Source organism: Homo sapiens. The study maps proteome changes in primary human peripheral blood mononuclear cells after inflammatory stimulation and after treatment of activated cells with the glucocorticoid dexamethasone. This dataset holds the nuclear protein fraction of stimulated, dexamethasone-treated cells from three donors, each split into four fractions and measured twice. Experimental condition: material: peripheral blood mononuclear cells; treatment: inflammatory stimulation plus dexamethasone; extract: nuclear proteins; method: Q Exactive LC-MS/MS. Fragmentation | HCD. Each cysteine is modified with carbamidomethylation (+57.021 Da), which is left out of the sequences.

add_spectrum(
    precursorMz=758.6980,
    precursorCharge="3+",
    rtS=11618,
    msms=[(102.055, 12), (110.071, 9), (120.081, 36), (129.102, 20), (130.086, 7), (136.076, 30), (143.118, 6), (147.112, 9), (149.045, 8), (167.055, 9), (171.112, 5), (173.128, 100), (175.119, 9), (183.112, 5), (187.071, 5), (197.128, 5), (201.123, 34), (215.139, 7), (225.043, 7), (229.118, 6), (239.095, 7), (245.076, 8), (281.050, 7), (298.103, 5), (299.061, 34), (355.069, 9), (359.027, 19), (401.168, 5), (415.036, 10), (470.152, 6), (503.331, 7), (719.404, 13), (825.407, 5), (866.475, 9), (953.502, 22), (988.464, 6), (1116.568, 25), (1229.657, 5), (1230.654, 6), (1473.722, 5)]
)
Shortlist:
1) SLEGEDGLDEIYSFSESLRK (fairly high)
Modified residues: none
Error: +1.0 ppm
Protein match: X-ray repair cross-complementing protein 5 (XRCC5, P13010)
Position in protein: 214-233
Observed mass: 2273.072 Da
Residues the ladder does not order: S1-L2, E3-L8, D9-E10, S15-E16, S17-R19
Interpreted peaks: y1 = 147.11; y4 = 503.33; y6 = 719.40; y7 = 866.48; y8 = 953.50; y9 = 1116.57; y10 = 1229.66; y12 = 1473.72; b2 = 201.12; y1-H2O = 129.10; y1-NH3 = 130.09; b2-H2O = 183.11; a2 = 173.13; int GL-CO = 143.12; int GL = 171.11; int EG = 187.07; int LD = 229.12; int ED = 245.08; int DGLD = 401.17; Imm-E = 102.06; Imm-F = 120.08; Imm-Y = 136.08; y10 isotope = 1230.65